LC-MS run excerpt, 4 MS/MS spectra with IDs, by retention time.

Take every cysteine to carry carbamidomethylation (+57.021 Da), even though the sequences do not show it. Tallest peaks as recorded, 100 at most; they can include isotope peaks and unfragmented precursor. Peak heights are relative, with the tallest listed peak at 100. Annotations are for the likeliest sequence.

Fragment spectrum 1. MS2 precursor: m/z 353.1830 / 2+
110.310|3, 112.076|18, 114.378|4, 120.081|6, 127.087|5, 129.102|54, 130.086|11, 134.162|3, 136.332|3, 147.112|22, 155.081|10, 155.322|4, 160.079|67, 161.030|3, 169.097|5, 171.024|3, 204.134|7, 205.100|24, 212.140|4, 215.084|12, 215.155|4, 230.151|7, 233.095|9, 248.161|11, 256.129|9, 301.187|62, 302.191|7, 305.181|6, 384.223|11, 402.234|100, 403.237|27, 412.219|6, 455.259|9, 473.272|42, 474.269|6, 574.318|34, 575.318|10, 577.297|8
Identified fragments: 127.087 = int. PG-28, 129.102 = y1-18, 130.086 = y1-17, 147.112 = y1, 155.081 = int. PG, 169.097 = int. AP, 205.100 = a2, 215.084 = b2-18, 230.151 = y2-18, 233.095 = b2, 248.161 = y2, 256.129 = int. PGT, 305.181 = y3, 384.223 = y4-18, 402.234 = y4, 403.237 = y4 13C, 455.259 = y5-18, 473.272 = y5, 574.318 = y6, 575.318 = y6 13C
Likeliest peptide: MTAPGTK (99%)

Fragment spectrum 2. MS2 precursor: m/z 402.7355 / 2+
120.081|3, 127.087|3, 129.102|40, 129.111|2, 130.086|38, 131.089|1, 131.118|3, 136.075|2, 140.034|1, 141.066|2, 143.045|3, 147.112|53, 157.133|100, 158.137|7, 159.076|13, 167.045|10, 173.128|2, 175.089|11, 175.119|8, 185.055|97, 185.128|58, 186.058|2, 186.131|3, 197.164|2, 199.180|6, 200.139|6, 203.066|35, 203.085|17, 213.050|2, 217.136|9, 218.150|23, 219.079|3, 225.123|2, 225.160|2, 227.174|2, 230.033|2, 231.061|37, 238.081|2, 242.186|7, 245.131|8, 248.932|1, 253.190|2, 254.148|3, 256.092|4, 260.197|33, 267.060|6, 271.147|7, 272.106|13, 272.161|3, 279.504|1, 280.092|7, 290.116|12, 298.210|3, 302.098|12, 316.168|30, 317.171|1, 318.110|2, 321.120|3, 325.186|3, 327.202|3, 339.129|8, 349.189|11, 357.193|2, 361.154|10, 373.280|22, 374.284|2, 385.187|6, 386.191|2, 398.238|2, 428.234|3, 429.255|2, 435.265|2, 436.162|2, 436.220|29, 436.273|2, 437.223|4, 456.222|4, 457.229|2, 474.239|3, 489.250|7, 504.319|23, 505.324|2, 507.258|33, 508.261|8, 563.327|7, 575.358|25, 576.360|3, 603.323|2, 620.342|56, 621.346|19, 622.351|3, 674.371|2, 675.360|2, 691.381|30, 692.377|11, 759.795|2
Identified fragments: 129.102 = y1-18, 130.086 = y1-17, 131.089 = y1-17 13C, 141.066 = int. AS-18, 147.112 = y1, 157.133 = a2, 158.137 = a2 13C, 159.076 = int. AS, 175.089 = int. MA-28, 185.128 = b2, 186.131 = b2 13C, 200.139 = y2-18, 203.085 = int. MA, 218.150 = y2, 219.079 = int. SM, 254.148 = int. LAS-18, 272.106 = int. ASM-18, 272.161 = int. LAS, 290.116 = int. ASM, 298.210 = b3, 349.189 = y3, 361.154 = int. ASMA, 436.220 = y4, 437.223 = y4 13C, 489.250 = y5-18, 507.258 = y5, 508.261 = y5 13C, 620.342 = y6, 621.346 = y6 13C, 622.351 = y6 13C2, 691.381 = y7
Likeliest peptide: LALASMAK (99%)

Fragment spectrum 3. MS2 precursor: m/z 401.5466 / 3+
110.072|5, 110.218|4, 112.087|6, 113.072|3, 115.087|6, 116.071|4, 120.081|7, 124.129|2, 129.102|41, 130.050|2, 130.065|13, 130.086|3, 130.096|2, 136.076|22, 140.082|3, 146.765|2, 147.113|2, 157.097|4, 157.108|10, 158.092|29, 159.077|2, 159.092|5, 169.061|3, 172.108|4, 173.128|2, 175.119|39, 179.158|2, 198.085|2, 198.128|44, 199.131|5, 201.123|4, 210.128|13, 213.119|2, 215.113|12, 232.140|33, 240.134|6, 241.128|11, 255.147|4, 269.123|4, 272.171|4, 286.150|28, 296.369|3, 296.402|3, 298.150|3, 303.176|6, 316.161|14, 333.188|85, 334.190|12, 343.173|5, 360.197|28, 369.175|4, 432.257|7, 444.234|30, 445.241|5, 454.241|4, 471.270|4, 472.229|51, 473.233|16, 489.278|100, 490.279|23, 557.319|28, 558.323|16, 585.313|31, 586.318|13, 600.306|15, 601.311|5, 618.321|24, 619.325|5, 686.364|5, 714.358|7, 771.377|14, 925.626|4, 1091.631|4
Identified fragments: 112.087 = imm R-17, 129.102 = int. GV-28, 157.097 = int. GV, 157.108 = y1-18, 158.092 = y1-17, 159.077 = int. TG, 159.092 = imm W, 173.128 = int. VT-28, 175.119 = y1, 201.123 = int. VT, 215.113 = y2-17, 232.140 = y2, 269.123 = b2-17, 286.150 = b2, 316.161 = y3-17, 333.188 = y3, 334.190 = y3 13C, 432.257 = y4, 444.234 = a3, 445.241 = a3 13C, 471.270 = y5-18, 472.229 = b3, 473.233 = b3 13C, 489.278 = y5, 490.279 = y5 13C, 557.319 = a4, 558.323 = a4 13C, 585.313 = b4, 586.318 = b4 13C, 600.306 = y6-18, 601.311 = y6-18 13C, 618.321 = y6, 619.325 = y6 13C, 686.364 = a5, 714.358 = b5, 771.377 = b6
Likeliest peptide: REWIEGVTGR (99%)

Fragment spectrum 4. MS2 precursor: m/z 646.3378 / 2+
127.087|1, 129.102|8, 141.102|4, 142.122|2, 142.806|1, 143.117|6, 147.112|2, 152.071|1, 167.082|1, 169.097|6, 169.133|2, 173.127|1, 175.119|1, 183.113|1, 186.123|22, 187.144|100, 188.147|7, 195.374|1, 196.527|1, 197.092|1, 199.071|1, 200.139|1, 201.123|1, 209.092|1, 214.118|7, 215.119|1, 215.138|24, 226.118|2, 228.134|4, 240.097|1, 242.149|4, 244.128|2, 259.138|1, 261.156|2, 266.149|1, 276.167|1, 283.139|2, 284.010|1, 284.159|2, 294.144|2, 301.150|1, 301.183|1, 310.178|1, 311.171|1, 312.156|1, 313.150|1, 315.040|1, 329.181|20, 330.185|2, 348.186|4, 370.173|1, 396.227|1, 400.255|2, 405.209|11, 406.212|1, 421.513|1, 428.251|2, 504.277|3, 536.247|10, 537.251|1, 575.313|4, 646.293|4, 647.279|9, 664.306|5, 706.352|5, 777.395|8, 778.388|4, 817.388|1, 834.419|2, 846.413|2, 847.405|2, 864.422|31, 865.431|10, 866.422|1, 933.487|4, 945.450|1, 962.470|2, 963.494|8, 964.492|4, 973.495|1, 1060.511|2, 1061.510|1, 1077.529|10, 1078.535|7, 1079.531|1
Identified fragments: 129.102 = y1-18, 147.112 = y1, 173.127 = int. SL-28, 183.113 = int. SL-18, 186.123 = int. NV-28, 187.144 = a2, 188.147 = a2 13C, 200.139 = int. LN-28, 201.123 = int. SL, 214.118 = int. NV, 215.119 = int. NV 13C, 215.138 = b2, 228.134 = int. LN, 242.149 = int. LQ, 244.128 = y2-17, 261.156 = y2, 283.139 = int. NVS-18, 301.150 = int. NVS, 301.183 = a3, 311.171 = b3-18, 312.156 = b3-17, 329.181 = b3, 330.185 = b3 13C, 348.186 = y3, 400.255 = a4, 405.209 = y4, 406.212 = y4 13C, 428.251 = b4, 536.247 = y5, 537.251 = y5 13C, 664.306 = y6, 777.395 = y7, 846.413 = y8-18, 847.405 = y8-17, 864.422 = y8, 865.431 = y8 13C, 963.494 = y9, 964.492 = y9 13C, 1060.511 = y10-17, 1061.510 = y10-17 13C, 1077.529 = y10, 1078.535 = y10 13C, 1079.531 = y10 13C2
Likeliest peptide: TLNVSLQMGSNK (99%)

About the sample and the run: Species sampled: Homo sapiens. These are HCD spectra.